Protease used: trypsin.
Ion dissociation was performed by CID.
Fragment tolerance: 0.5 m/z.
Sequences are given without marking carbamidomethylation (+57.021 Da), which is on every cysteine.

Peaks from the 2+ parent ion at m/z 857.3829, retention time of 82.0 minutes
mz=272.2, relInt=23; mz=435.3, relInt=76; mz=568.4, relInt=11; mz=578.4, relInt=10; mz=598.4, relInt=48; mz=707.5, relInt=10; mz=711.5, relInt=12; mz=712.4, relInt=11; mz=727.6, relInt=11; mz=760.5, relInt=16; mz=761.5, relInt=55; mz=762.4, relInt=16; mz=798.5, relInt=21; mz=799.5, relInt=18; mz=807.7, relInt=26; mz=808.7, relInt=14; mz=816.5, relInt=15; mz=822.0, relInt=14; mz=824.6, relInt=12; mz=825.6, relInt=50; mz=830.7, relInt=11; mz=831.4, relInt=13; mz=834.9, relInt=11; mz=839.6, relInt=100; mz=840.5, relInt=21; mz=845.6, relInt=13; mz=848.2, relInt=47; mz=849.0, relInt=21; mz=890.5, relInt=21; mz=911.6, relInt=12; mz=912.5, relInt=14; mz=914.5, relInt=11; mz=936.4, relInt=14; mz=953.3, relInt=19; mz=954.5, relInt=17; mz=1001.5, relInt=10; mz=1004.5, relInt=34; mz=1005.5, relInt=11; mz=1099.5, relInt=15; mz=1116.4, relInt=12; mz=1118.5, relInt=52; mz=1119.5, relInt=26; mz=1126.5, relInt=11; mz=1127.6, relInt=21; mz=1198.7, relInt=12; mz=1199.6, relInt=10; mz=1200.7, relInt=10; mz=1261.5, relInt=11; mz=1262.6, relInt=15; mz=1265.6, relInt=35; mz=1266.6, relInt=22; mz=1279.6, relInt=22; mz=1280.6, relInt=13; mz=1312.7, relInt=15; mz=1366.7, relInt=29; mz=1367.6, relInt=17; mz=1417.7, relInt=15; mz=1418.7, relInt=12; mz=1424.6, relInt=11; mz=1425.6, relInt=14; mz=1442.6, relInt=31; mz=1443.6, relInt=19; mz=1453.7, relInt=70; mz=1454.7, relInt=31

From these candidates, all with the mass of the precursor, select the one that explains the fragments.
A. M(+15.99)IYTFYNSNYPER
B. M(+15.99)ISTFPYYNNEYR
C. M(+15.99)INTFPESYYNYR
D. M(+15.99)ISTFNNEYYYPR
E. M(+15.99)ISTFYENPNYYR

Answer: D, M(+15.99)ISTFNNEYYYPR. How many b and y ions does each candidate match? 3 for A, 5 for B, 6 for C, 16 for D and 7 for E.

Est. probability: 99%
Peak labels:
mz,ion
435.3,y3
1453.7,y11
761.5,y5
1118.5,y8
598.4,y4
848.2,parent-H2O++
1265.6,y9
1004.5,y7
1442.6,b11
1454.7,y11 13C
1366.7,y10
1119.5,y8 13C
272.2,y2
1279.6,b10
1266.6,y9 13C
890.5,y6
1443.6,b11 13C
1367.6,y10 13C
762.4,y5 13C
1262.6,b10-NH3
1099.5,b9-NH3
936.4,b8-NH3
1425.6,b11-NH3
1280.6,b10 13C
1116.4,b9
1261.5,b10-H2O
1005.5,y7 13C
727.6,y11++
568.4,a5
1424.6,b11-H2O
578.4,b5-H2O